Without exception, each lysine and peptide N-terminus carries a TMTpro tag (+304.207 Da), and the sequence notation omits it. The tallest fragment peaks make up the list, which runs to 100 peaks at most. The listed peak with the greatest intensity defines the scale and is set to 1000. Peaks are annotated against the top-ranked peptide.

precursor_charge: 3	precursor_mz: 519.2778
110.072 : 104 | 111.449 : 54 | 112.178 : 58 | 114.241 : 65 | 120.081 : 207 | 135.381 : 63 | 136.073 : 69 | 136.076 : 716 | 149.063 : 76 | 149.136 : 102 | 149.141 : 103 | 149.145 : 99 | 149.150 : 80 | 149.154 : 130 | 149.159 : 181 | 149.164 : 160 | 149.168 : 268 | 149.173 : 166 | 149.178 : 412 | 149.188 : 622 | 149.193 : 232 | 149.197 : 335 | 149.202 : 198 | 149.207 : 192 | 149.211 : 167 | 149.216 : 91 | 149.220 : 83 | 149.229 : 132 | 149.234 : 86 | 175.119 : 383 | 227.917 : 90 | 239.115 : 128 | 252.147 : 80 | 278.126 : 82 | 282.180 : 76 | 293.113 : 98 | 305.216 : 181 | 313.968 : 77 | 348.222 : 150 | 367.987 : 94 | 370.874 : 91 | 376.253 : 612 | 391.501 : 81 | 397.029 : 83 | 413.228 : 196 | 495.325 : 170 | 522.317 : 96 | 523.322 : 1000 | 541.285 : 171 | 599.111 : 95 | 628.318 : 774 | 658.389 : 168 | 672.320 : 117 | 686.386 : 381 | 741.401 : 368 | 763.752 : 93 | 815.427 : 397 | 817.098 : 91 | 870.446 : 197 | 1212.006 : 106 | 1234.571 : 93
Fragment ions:
mz,ion
523.322,b2
628.318,y5
136.076,imm. Y
376.253,b1
815.427,b4
175.119,y1
686.386,b3
741.401,y6
120.081,imm. F
870.446,y7
413.228,y3
305.216,cleaved tag
541.285,y4
495.325,a2
658.389,a3
239.115,internal TH
110.072,imm. H
293.113,internal YE
Possible peptides: {"AFYELSQTHR": "firm"}
Chemical formula: C64[13C]7H107N17[15N]2O20 | Monoisotopic mass: 1554.8115 Da | Cleavages seen: 8 of 9 | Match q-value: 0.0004 | Measured neutral mass: 1554.812 Da

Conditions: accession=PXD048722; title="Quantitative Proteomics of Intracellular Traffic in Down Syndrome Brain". In terms of species, the sample is from Mus musculus. Recorded for this sample: strain: Ts65Dn x B6C3F1 offspring; material: cerebral cortex synaptic fraction; extract: Triton-insoluble synaptic fraction. The digestion used trypsin. For these measurements the instrument was Orbitrap Fusion.